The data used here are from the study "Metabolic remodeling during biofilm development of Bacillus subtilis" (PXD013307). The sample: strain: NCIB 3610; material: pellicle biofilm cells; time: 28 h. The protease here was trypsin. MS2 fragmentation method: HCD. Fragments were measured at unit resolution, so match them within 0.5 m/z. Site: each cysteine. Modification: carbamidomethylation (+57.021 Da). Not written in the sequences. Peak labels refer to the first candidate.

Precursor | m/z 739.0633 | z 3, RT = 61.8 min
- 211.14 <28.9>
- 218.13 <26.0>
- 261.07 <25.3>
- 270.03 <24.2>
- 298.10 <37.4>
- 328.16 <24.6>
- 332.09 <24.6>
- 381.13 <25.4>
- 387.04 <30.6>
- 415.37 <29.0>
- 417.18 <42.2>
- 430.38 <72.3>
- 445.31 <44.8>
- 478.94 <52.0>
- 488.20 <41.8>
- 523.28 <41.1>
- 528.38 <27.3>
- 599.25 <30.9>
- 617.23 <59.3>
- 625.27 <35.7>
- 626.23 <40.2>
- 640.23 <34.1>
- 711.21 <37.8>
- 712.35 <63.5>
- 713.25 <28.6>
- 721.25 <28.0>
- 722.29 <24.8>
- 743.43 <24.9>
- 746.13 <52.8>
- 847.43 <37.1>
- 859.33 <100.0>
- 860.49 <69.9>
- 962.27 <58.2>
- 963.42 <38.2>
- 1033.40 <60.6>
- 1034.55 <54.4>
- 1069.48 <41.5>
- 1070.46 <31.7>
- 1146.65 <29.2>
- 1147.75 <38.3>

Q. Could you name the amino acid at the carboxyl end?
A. Lysine (K)

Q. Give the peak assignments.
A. 218.13 = y2 +AK | 417.18 = y4 +AQ | 488.20 = y5 +A | 617.23 = y6 +E | 847.43 = y8 +TE | 962.27 = y9 +D | 1033.40 = y10 +A | 1146.65 = y11 +I | 298.10 = b3 +IAI | 445.31 = b4 +M(+15.99) | 599.25 = b6 +PG | 712.35 = b7 +I | 859.33 = b8 +F | 1069.48 = b10 +PI | 328.16 = y3-18 | 743.43 = y14-18^2 | 270.03 = a3 | 713.25 = b7 isotope | 860.49 = b8 isotope | 963.42 = y9 isotope | 1070.46 = b10 isotope

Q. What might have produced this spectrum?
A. IAIM(+15.99)PGIFPIIADTEEAAQAK
Estimated probability: 99%

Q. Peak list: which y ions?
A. y2, y4, y5, y6, y8, y9, y10 and y11.

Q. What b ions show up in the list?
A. b3, b4, b6, b7, b8 and b10.